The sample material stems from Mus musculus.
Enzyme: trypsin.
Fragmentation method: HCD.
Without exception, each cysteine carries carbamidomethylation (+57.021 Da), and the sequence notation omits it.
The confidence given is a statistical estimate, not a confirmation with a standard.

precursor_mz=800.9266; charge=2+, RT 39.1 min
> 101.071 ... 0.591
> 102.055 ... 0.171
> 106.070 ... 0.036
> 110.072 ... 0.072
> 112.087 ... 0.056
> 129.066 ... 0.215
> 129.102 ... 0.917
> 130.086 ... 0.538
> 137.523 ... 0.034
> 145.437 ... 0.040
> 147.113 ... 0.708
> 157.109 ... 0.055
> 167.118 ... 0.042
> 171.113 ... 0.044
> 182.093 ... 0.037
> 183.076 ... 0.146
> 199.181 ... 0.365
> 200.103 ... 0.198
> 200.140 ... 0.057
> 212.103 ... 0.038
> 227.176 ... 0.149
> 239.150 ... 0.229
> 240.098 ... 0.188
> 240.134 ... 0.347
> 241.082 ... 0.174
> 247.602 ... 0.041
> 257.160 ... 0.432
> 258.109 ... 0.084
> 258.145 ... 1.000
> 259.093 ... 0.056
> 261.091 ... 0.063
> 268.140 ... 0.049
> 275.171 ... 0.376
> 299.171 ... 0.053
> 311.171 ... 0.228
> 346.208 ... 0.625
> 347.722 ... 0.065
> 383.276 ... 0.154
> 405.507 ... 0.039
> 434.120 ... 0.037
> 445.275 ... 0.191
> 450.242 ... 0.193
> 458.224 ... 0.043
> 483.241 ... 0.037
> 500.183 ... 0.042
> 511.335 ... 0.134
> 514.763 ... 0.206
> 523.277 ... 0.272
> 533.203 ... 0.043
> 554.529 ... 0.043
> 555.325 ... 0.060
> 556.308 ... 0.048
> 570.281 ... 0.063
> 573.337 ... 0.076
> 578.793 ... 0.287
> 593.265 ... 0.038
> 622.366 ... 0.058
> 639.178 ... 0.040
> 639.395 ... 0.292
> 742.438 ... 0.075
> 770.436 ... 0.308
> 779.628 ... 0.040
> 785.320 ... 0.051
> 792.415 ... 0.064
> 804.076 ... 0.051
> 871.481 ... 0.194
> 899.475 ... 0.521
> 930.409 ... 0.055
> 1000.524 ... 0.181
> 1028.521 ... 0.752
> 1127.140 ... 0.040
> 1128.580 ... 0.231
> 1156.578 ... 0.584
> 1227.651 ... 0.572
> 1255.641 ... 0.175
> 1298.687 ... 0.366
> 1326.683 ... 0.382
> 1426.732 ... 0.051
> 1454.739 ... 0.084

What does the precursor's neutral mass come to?
A neutral mass of 1599.839 Da follows from (m/z − 1.00728) × 2.

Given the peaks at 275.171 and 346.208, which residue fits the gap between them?
Gap: 71.037 | Match: alanine (A) | Residue mass: 71.037

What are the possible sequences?
LIRQQMEEQVAQK
Confidence in the match: confident
Runners-up: nothing close

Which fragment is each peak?
258.15 -> y2-NH3 | 129.10 -> y1-H2O | 1028.52 -> b8 | 147.11 -> y1 | 346.21 -> y3 | 101.07 -> imm(Q) | 1156.58 -> b9 | 1227.65 -> a10 | 130.09 -> y1-NH3 | 899.48 -> b7 | 257.16 -> y2-H2O | 1326.68 -> b11 | 275.17 -> y2 | 1298.69 -> a11 | 199.18 -> a2 | 770.44 -> b6 | 639.40 -> b5 | 578.79 -> b9++ | 1128.58 -> a9 | 514.76 -> b8++ | 200.10 -> internal-AQ | 871.48 -> a7 | 450.24 -> b7++ | 445.28 -> y4 | 240.10 -> internal-EQ-H2O | 1000.52 -> a8 | 1255.64 -> b10 | 241.08 -> internal-EE-H2O | 102.06 -> imm(E) | 383.28 -> b3 | 227.18 -> b2 | 511.34 -> b4 | 258.11 -> internal-EQ | 1454.74 -> b12 | 573.34 -> y5 | 742.44 -> a6 | 792.42 -> precursor-NH3++ | 261.09 -> internal-ME | 570.28 -> b9-NH3++ | 622.37 -> b5-NH3 | 112.09 -> imm(R-NH3) | 259.09 -> internal-EE | 299.17 -> internal-QVA | 556.31 -> y5-NH3 | 171.11 -> internal-VA

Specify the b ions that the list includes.
b2, b3, b4, b5, b6, b7, b8, b9, b10, b11 and b12.